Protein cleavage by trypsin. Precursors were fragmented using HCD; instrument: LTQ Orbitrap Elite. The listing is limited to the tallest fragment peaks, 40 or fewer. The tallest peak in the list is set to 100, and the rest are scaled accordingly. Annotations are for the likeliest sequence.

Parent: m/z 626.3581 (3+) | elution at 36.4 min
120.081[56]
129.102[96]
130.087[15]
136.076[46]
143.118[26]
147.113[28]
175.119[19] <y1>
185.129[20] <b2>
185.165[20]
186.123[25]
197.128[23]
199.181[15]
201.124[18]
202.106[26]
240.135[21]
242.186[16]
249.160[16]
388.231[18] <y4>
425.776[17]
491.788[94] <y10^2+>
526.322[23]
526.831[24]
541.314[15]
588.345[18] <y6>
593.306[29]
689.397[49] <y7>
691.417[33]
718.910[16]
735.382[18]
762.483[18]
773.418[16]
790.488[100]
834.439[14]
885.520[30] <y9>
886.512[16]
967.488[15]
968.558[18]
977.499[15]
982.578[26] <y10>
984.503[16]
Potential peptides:
1. AIVM[Carbamidomethyl]PNLVPPVTTVAAAR (very low, 30%)
2. another sequence or form (moderate, 70%)